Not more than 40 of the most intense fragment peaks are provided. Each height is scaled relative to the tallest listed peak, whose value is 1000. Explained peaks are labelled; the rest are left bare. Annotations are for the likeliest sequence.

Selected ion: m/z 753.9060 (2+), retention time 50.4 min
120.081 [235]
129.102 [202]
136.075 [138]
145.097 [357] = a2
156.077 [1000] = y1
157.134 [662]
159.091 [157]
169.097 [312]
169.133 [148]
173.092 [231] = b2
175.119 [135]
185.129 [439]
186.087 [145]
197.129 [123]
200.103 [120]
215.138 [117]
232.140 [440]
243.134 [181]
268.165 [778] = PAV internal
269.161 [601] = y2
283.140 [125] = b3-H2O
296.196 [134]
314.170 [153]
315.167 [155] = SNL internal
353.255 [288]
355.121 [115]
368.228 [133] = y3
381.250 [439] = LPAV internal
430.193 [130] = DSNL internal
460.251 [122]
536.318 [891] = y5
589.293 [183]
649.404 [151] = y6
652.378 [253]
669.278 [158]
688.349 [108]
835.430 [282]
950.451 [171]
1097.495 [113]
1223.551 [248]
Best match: TAQGADSNLLPAVIH 0.75
Observed mass: 1505.797 Da

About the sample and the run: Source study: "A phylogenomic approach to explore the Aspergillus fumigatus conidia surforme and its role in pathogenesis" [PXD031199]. Recorded for this sample: material: conidial surface peptides (trypsin shaving); medium: potato dextrose agar. Protease for the digest: trypsin. The instrument was Q Exactive HF.